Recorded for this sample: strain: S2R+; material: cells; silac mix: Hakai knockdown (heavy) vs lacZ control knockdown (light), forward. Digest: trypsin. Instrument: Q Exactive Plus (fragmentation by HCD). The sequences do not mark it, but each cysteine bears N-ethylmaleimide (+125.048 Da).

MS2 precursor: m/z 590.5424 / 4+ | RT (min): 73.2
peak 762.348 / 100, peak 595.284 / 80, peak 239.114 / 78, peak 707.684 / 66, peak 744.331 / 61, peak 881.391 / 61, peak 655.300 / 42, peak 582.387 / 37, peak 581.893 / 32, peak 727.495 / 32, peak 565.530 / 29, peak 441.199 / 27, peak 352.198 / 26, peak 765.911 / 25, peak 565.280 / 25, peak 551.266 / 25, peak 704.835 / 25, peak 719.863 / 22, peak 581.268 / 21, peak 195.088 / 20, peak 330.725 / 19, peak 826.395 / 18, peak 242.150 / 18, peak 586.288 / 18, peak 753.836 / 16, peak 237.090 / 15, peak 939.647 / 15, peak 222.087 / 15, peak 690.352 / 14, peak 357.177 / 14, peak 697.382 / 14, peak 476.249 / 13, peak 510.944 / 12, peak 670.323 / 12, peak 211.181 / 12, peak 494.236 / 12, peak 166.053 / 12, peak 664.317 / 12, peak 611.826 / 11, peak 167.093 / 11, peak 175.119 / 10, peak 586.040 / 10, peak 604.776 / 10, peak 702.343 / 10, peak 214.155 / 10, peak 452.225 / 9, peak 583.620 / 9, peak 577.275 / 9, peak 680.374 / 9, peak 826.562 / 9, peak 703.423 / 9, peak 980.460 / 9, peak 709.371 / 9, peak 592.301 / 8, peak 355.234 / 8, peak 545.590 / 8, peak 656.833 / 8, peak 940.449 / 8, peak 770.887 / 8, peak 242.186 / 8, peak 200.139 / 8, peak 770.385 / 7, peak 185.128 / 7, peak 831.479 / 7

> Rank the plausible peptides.
THLQDLKDVTNNVHYENYR
Estimated confidence: 0.99

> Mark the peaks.
ion	m/z
y(12)++	762.348
b(5)	595.284
b(2)	239.114
y(17)+++	707.684
y(5)	744.331
y(6)	881.391
y(10)++	655.300
y(18)++++ 13C	565.530
y(6)++	441.199
b(3)	352.198
y(18)++++	565.280
y(13)+++	551.266
y(11)++	704.835
y(4)	581.268
y(13)++	826.395
internal-LQ	242.150
p-NH3++++	586.288
y(12)-NH3++	753.836
b(12)++	690.352
internal-LQD	357.177
b(8)++	476.249
internal-HLQD	494.236
y(1)	175.119
p-H2O++++	586.040
y(9)++	604.776
internal-LQ-CO	214.155
y(3)	452.225
b(5)-H2O	577.275
y(7)	980.460
y(15)++	940.449
internal-LK	242.186